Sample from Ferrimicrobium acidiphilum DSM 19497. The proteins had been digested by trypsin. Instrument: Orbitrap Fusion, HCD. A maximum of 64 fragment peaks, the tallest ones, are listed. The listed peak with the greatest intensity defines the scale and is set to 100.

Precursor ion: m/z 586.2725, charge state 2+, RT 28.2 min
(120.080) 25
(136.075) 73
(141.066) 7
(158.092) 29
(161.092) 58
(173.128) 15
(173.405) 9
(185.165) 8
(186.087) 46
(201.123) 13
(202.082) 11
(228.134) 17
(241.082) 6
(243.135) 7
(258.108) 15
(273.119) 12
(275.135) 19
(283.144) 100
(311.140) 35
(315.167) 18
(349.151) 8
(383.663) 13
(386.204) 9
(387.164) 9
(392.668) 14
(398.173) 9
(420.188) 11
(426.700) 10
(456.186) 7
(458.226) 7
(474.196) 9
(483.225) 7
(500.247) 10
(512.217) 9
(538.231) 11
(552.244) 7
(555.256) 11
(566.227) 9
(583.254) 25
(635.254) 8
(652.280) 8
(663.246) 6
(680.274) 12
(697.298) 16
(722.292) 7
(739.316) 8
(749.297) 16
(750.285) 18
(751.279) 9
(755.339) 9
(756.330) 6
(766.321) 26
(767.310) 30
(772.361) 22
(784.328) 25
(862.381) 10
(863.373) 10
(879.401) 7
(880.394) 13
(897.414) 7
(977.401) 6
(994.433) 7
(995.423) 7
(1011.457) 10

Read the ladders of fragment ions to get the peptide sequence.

Precursor m/z 586.2725 at 2+ works out to 1170.530 Da neutral mass.

b ions in order from the N-terminus, measured from a proton (1.007):
b2 311.140: +310.133 = a gap that could be F + Y
b3 398.173: +87.033 = S
b4 512.217: +114.044 = N
b5 583.254: +71.037 = A
b6 697.298: +114.044 = N
b7 784.328: +87.030 = S
b8 897.414: +113.086 = L/I
b9 1011.457: +114.043 = N
Step from the last b ion to MH+ less water: 142.07 = perhaps A + A

Reading, N- to C-terminus: [310.133 Da]SNANSLN[142.07 Da] (unresolved stretches are given as masses). Mass does not tell L from I, so L stands for either.

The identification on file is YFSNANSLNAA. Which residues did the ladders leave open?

The gap of 310.133 is YF, calculated 310.132.
The gap of 142.07 is AA, calculated 142.074.
Calculated mass 1170.531 Da; observed 1170.530 Da.

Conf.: confident, 99%
Peaks accounted for:
a2+ 283.144
imm. Y 136.075
y2+ 161.092
internal NA 186.087
b2+ 311.140
b7-NH3+ 767.310
internal NA-CO 158.092
b7-H2O+ 766.321
b7+ 784.328
b5+ 583.254
imm. F 120.080
y3+ 275.135
internal NSL 315.167
internal LN 228.134
b6+ 697.298
y3-NH3+ 258.108
internal SL-CO 173.128
b8-NH3+ 880.394
internal SL 201.123
internal SNA 273.119
b6-NH3+ 680.274
internal FSNA 420.188
internal SN 202.082
a5+ 555.256
b9+ 1011.457
b4+ 512.217
internal SNAN 387.164
b3+ 398.173
internal ANSL 386.204
b5-NH3+ 566.227
internal FSN 349.151
y5-NH3+ 458.226
b8-H2O+ 879.401
b8+ 897.414
b9-NH3+ 994.433
a7+ 756.330